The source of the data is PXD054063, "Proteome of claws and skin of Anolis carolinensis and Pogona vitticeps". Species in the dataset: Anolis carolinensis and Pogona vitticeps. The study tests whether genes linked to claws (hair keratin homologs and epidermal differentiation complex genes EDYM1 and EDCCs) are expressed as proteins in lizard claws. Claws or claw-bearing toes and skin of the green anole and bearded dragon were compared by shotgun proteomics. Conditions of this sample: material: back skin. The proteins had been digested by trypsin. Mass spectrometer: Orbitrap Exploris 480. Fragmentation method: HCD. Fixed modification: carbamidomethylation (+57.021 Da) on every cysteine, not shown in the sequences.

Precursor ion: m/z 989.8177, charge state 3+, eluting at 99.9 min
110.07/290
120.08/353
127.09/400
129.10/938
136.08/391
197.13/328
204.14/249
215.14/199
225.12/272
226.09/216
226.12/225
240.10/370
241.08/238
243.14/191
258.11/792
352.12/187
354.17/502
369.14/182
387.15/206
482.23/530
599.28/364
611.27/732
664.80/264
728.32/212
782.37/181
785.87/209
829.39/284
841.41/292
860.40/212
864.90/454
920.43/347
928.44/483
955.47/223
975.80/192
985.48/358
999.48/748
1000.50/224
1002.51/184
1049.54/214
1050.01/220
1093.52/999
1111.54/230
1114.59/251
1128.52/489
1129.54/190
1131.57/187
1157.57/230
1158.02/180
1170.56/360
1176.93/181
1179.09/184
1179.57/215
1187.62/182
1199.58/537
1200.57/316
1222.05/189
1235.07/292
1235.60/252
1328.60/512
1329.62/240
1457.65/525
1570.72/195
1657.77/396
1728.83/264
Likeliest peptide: QIEQEKIDLQTALEEAEASLEHEEGK - probable
Intensity explained: 41% | Bond coverage: 12 of 25 | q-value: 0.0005 | Observed mass: 2966.431 Da | Order not fixed by the main ion series: Q1-I7, D8-A12, H22-E24, G25-K26
Peak assignments: 129.10 y1-H2O, 999.48 y9, 611.27 b5-NH3, 1199.58 y11, 482.23 b4-NH3, 1457.65 y13, 1328.60 y12, 354.17 b3-NH3, 1128.52 y10, 928.44 y8, 599.28 y5, 841.41 y7, 110.07 imm. H, 225.12 b2-NH3, 664.80 y12++, 204.14 y2, 1050.01 y19++, 728.32 y6, 785.87 y14++, 1570.72 y14